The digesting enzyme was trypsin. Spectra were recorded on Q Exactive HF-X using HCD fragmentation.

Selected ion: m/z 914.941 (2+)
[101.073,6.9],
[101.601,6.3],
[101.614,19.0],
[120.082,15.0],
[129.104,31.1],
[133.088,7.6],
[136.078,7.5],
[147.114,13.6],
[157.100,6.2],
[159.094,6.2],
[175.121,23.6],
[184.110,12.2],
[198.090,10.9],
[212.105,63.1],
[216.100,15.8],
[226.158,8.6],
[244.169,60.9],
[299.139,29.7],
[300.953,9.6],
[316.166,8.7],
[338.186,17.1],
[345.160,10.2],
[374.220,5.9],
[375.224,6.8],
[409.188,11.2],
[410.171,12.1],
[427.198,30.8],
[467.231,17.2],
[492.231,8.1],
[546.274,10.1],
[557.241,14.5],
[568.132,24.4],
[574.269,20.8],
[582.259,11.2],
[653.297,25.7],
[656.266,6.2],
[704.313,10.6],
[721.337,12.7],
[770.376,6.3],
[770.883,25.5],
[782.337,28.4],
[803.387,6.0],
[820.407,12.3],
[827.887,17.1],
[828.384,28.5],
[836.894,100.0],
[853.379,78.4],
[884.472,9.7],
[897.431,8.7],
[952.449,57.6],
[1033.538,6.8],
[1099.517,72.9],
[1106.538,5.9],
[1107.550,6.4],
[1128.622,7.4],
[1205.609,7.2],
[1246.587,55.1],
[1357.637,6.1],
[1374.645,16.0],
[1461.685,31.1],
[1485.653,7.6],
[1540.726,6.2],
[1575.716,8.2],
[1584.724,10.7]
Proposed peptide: GVPNSQFFVAEADEYR (prob. 99%)
Calculated monoisotopic mass: 1827.8428 Da | Explained intensity: 69% | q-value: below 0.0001 | Precursor neutral mass: 1827.867 Da | Stretches of unproven order: G1-V2
Interpreted peaks: 101.073 (imm(Q)), 120.082 (imm(F)), 129.104 (a2), 136.078 (imm(Y)), 157.100 (b2), 175.121 (y1), 184.110 (int. PN-28), 198.090 (int. SQ-18), 212.105 (int. PN), 216.100 (int. SQ), 226.158 (a3), 299.139 (int. PNS), 338.186 (y2), 427.198 (int. PNSQ), 467.231 (y3), 574.269 (int. PNSQF), 582.259 (y4), 653.297 (y5), 721.337 (int. PNSQFF), 782.337 (y6), 827.887 (y14-18^2+), 828.384 (y14-17^2+), 836.894 (y14^2+), 853.379 (y7), 952.449 (y8), 1099.517 (y9), 1246.587 (y10), 1374.645 (y11), 1461.685 (y12), 1575.716 (y13)